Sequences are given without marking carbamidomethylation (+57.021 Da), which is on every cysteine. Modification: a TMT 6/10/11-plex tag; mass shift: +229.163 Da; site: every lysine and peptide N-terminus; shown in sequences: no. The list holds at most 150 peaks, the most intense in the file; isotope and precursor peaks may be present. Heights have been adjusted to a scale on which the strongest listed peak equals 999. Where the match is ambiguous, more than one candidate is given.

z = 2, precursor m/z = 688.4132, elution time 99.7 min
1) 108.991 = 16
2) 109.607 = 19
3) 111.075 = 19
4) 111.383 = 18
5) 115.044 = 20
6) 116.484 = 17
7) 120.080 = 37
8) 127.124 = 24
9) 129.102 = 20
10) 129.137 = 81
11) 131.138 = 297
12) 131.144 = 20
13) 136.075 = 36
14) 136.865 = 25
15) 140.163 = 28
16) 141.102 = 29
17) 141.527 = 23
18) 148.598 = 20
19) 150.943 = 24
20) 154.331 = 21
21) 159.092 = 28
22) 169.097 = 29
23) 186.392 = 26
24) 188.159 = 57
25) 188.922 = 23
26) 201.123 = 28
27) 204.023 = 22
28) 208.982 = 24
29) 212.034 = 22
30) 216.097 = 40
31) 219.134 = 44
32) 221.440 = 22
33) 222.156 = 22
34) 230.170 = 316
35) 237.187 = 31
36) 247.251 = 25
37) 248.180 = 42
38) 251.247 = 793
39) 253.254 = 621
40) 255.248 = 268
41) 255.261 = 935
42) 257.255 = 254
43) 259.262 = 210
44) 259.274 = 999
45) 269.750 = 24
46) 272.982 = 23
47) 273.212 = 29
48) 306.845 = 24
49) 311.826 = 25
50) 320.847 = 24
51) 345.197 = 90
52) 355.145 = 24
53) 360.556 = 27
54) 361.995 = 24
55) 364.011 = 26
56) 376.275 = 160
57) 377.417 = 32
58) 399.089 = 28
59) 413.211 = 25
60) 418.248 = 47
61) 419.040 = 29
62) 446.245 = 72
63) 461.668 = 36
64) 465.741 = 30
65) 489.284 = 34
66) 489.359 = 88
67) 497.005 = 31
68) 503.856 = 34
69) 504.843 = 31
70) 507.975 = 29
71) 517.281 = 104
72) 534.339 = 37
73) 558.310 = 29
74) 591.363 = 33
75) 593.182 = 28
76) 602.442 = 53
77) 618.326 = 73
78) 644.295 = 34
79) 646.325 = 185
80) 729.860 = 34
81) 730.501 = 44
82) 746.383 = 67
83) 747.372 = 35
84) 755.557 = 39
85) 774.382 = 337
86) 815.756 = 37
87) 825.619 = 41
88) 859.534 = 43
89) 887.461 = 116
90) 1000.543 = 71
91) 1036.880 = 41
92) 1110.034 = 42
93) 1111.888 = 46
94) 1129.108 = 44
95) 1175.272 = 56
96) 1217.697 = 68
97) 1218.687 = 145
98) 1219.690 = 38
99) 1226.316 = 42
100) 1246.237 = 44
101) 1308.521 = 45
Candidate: DTAEQLLK
Probability: 99%
Mods: only the fixed ones; Precursor error: -0.4 ppm; Matched intensity: 26%; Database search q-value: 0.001; From protein: Tyrosine-protein kinase shark (MGAL_10B045549, A0A8B6FTS3); Position in protein: 59-66; Observed mass: 1374.812 Da
Explained peaks:
376.28	y1 +K
489.36	y2 +L
602.44	y3 +L
730.50	y4 +Q
345.20	b1 +D
446.25	b2 +T
517.28	b3 +A
646.33	b4 +E
774.38	b5 +Q
887.46	b6 +L
1000.54	b7 +L
418.25	a2
489.28	a3
618.33	a4
746.38	a5
230.17	tag ion
127.12	reporter ion
129.14	reporter ion
131.14	reporter ion
131.14	reporter ion

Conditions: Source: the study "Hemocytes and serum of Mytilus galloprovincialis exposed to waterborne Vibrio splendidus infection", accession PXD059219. The sample is from Mytilus galloprovincialis. Recorded for this sample: run type: fraction series; material: hemocytes; tmt mix: 5 control and 5 Vibrio splendidus infected pools; fraction: high pH fraction 3. The proteins were cleaved with trypsin. Note that the instrument was LTQ Orbitrap Elite.